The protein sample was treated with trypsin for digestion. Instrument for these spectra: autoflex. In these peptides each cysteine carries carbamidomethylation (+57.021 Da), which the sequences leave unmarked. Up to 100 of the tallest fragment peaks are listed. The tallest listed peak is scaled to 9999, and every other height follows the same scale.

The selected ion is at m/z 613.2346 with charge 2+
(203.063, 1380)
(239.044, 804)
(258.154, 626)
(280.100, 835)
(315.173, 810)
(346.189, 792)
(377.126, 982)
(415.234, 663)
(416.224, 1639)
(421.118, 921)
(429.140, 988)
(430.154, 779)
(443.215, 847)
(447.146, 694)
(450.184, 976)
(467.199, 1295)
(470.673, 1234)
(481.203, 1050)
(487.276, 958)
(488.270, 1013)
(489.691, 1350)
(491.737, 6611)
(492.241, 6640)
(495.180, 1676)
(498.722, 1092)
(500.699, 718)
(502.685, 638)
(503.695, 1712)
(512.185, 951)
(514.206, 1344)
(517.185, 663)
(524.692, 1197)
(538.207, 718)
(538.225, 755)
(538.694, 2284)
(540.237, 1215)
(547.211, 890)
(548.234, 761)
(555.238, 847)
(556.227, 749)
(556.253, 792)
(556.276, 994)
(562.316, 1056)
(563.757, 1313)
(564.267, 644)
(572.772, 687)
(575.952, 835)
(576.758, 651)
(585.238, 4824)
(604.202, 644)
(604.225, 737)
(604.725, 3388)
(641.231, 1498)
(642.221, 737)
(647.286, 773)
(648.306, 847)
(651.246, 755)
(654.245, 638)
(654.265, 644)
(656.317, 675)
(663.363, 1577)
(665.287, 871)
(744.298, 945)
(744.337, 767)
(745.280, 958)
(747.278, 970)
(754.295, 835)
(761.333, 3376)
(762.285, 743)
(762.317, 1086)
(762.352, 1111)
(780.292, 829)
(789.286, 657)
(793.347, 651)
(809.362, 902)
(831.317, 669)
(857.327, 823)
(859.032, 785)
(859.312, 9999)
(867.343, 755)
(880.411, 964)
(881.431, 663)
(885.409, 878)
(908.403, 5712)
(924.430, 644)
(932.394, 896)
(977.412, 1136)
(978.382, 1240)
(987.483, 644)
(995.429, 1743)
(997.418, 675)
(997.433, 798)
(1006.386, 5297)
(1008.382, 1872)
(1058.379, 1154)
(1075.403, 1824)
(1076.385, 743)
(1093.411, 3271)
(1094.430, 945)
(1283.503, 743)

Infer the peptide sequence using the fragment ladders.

The precursor at m/z 613.2346, charge 2+, has a neutral mass of 1224.455 Da.

b ions read from the N-terminal end; the starting point is a proton (1.007):
b? 514.206: +513.199 = a gap that this step does not resolve
b? 585.238: +71.032 = A
b? 745.280: +160.042 = C(+57.02)
b? 859.312: +114.032 = N
b? 1006.386: +147.074 = F
b? 1093.411: +87.025 = S
From the last b ion to the whole peptide (MH+, less water): 114.04 = N

Combined: [513.199 Da]ACNFSN. These steps give only the mass of each gap.

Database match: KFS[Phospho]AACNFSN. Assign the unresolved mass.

513.199: KFS[Phospho]A, 513.199 by calculation
The peptide's calculated mass is 1224.463 Da.

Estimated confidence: 99%
Fragment assignments: {"y2-NH3": 203.063, "internal S[Phospho]A": 239.044, "b4-H3PO4": 416.224, "b7²⁺": 430.154, "y4": 481.203, "b8-NH3²⁺": 495.180, "b8²⁺": 503.695, "b4": 514.206, "b9-H2O²⁺": 538.207, "b9-NH3²⁺": 538.694, "b9²⁺": 547.211, "b5": 585.238, "parent-H2O²⁺": 604.225, "parent-NH3²⁺": 604.725, "y5": 641.231, "b6-H3PO4": 647.286, "b6": 745.280, "b7-H3PO4": 761.333, "a7": 831.317, "b7": 859.312, "b8-H3PO4": 908.403, "a8": 978.382, "b9-H3PO4": 995.429, "b8": 1006.386, "b9-H2O": 1075.403, "b9-NH3": 1076.385, "b9": 1093.411}